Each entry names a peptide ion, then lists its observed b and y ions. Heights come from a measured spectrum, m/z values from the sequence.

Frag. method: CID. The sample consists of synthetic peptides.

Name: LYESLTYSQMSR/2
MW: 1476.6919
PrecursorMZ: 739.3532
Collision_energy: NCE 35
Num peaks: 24
262.15 7 y2
277.15 8 b2
386.18 1 y6(2+)
393.19 12 y3
406.20 7 b3
493.23 5 b4
493.24 5 y8(2+)
521.25 20 y4
601.28 8 y10(2+)
606.31 23 b5
608.28 56 y5
682.81 6 y11(2+)
707.36 18 b6
771.35 53 y6
870.42 13 b7
872.39 100 y7
957.46 4 b8
985.48 14 y8
1072.51 31 y9
1085.52 7 b9
1201.55 26 y10
1216.56 9 b10
1303.59 5 b11
1364.62 1 y11

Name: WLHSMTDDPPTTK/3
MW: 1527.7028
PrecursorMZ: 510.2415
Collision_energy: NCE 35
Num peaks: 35
147.11 1 y1
175.11 1 y3(2+)
219.12 1 b3(2+)
223.63 1 y4(2+)
248.16 2 y2
272.16 34 y5(2+)
300.17 2 b2
328.15 2 b5(2+)
329.67 8 y6(2+)
349.21 2 y3
378.68 6 b6(2+)
387.19 4 y7(2+)
436.19 22 b7(2+)
437.71 9 y8(2+)
446.26 29 y4
493.71 69 b8(2+)
503.23 1 y9(2+)
524.26 2 b4
542.23 6 b9(2+)
543.31 100 y5
590.76 1 b10(2+)
615.28 5 y11(2+)
641.28 2 b11(2+)
655.30 6 b5
658.34 21 y6
671.82 8 y12(2+)
691.81 2 b12(2+)
756.35 6 b6
773.37 13 y7
871.38 6 b7
874.42 5 y8
986.40 12 b8
1005.46 1 y9
1083.46 1 b9
1092.49 1 y10

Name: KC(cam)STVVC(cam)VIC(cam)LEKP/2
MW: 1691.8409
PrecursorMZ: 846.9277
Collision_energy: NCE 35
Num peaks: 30
244.17 4 y2
289.13 1 b2
373.21 9 y3
376.16 5 b3
418.19 4 b7(2+)
477.21 5 b4
486.29 9 y4
524.27 3 b9(2+)
576.28 11 b5
604.29 15 b10(2+)
646.32 13 y5
659.35 34 y11(2+)
675.35 16 b6
725.35 34 b12(2+)
759.41 31 y6
782.88 51 y13(2+)
789.40 100 b13(2+)
835.38 21 b7
858.48 11 y7
934.45 1 b8
1018.51 6 y8
1047.53 19 b9
1117.57 8 y9
1207.56 41 b10
1216.64 8 y10
1317.69 3 y11
1320.65 12 b11
1404.72 2 y12
1449.69 10 b12
1577.78 3 b13

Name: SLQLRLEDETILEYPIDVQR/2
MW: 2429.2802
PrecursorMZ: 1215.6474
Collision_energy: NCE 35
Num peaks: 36
402.25 19 y3
517.27 1 y4
593.31 1 b10(2+)
598.37 4 b5
630.36 2 y5
649.85 1 b11(2+)
711.45 2 b6
727.41 15 y6
738.39 2 y12(2+)
840.49 12 b7
852.45 1 b14(2+)
860.43 1 y14(2+)
890.47 39 y7
916.97 1 y15(2+)
955.52 100 b8
957.51 3 b16(2+)
995.02 2 y16(2+)
1015.03 1 b17(2+)
1019.52 5 y8
1051.56 3 y17(2+)
1084.56 10 b9
1115.59 1 y18(2+)
1128.59 3 b19(2+)
1132.60 11 y9
1185.61 12 b10
1245.68 4 y10
1298.70 4 b11
1346.73 12 y11
1411.78 6 b12
1475.77 68 y12
1540.82 35 b13
1590.80 15 y13
1703.89 11 b14
1719.84 5 y14
1832.93 5 y15
1914.02 3 b16

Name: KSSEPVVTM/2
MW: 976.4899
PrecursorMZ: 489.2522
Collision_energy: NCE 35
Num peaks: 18
150.06 10 y1
216.13 1 b2
251.11 65 y2
265.13 1 b5(2+)
303.17 1 b3
350.17 7 y3
364.20 1 b7(2+)
414.73 26 b8(2+)
432.21 14 b4
449.24 1 y4
529.26 1 b5
546.30 14 y5
628.33 13 b6
675.34 1 y6
727.40 100 b7
762.37 1 y7
828.45 40 b8
849.40 1 y8

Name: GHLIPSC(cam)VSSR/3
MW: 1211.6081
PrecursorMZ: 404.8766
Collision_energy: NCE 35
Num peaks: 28
175.10 4 y3(2+)
175.12 4 y1
195.09 2 b2
211.13 1 b4(2+)
224.63 12 y4(2+)
259.66 6 b5(2+)
262.15 10 y2
303.17 15 b6(2+)
304.64 23 y5(2+)
308.17 4 b3
348.16 3 y6(2+)
349.18 92 y3
383.19 53 b7(2+)
396.69 27 y7(2+)
421.26 15 b4
432.72 100 b8(2+)
448.25 76 y4
476.24 12 b9(2+)
509.77 1 y9(2+)
518.31 1 b5
519.76 2 b10(2+)
578.30 1 y10(2+)
605.34 9 b6
608.28 8 y5
695.31 2 y6
765.37 12 b7
864.44 1 b8
951.47 1 b9